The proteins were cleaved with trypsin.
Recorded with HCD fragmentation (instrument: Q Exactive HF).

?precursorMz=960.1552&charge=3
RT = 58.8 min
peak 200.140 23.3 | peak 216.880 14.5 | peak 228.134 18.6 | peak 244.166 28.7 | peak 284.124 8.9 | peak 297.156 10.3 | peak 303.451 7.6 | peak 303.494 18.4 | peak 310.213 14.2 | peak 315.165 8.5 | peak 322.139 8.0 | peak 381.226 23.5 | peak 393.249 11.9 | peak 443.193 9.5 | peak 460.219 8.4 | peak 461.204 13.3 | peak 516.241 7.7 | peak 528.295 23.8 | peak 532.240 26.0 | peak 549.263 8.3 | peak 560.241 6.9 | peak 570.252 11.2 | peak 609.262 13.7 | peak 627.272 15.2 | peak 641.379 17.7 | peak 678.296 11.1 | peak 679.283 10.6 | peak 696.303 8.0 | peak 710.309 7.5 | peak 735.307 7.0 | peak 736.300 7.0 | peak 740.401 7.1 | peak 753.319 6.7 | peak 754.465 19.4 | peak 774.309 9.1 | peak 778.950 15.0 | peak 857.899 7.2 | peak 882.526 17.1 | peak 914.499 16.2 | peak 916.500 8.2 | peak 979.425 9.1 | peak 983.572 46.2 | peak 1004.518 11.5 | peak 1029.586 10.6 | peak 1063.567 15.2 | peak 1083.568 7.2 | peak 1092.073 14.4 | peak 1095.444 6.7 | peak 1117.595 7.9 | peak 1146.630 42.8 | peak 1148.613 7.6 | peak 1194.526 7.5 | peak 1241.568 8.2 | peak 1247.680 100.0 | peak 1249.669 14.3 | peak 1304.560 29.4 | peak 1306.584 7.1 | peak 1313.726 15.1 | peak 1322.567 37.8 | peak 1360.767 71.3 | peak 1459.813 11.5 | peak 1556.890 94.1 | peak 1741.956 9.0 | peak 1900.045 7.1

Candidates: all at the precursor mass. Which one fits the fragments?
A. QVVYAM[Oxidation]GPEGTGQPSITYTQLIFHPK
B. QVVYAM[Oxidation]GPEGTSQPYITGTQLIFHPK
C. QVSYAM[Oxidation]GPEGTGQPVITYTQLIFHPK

The answer is C, QVSYAM[Oxidation]GPEGTGQPVITYTQLIFHPK.

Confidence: 99%
Fragment assignments: 200.140 (a2) | 228.134 (b2) | 244.166 (y2) | 284.124 (int(GPE)) | 297.156 (b3-H2O) | 310.213 (int(PVI)) | 315.165 (b3) | 322.139 (int(SYA)) | 381.226 (y3) | 460.219 (b4-H2O) | 461.204 (b4-NH3) | 528.295 (y4) | 532.240 (b5-NH3) | 549.263 (b5) | 570.252 (int(PEGTGQ)) | 641.379 (y5) | 678.296 (b6-H2O) | 679.283 (b6-NH3) | 696.303 (b6) | 735.307 (b7-H2O) | 736.300 (b7-NH3) | 753.319 (b7) | 754.465 (y6) | 778.950 (y13++) | 882.526 (y7) | 979.425 (b9) | 983.572 (y8) | 1063.567 (y19++) | 1083.568 (y20-NH3++) | 1092.073 (y20++) | 1146.630 (y9) | 1194.526 (b12) | 1247.680 (y10) | 1304.560 (b13-H2O) | 1322.567 (b13) | 1360.767 (y11) | 1459.813 (y12) | 1556.890 (y13) | 1741.956 (y15) | 1900.045 (y17)